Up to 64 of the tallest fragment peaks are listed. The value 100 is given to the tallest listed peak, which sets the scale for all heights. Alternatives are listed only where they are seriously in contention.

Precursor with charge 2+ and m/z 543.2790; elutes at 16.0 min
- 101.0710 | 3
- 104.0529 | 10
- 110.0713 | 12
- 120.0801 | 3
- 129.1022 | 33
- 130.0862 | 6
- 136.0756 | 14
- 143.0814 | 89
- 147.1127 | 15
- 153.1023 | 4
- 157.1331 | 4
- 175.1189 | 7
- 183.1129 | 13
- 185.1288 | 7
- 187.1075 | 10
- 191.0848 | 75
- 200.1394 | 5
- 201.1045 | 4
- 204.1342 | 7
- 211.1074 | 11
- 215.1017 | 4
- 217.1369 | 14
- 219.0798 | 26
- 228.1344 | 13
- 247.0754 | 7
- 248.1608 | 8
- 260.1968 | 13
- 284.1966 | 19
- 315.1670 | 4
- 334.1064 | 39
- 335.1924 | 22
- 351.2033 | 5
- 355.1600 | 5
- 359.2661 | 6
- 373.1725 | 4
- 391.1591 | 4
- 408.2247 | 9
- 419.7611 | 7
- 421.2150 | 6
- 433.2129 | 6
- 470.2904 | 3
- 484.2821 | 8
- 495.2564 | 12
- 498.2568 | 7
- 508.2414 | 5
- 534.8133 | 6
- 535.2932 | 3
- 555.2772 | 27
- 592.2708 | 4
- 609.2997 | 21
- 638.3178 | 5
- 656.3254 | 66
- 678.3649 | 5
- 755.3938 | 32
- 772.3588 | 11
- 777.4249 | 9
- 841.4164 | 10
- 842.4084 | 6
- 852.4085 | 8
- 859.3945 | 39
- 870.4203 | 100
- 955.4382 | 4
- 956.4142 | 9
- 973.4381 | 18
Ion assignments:
175.1189 y1 +R
678.3649 y5
841.4164 y6 +Y
421.2150 y6^2
777.4249 y6-CH4SO
391.1591 b6-NH3^2
217.1369 a2
104.0529 imm. M
136.0756 imm. Y
Suggested sequence: MLYM[Oxidation]DKIR - fairly high, 90%
PTMs: oxidation on M4; Calculated monoisotopic mass: 1084.5409 Da; Precursor error: +2.3 ppm; Protein: Endoribonuclease L-PSP (Amuc_1705, B2UMG7); Observed mass: 1084.543 Da

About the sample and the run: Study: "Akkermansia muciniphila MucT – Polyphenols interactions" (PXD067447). Species of origin: Akkermansia muciniphila ATCC BAA-835. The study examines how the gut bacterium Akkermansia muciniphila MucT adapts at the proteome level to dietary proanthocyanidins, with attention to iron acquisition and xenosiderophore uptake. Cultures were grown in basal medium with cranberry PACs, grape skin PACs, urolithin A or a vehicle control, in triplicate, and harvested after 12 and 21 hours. Sample conditions: strain: MucT (ATCC BAA-835); material: cells; medium: basal medium; treatment: vehicle control; time: 21 h. The digesting enzyme was trypsin. MS/MS on Orbitrap Exploris 480, fragmentation by HCD.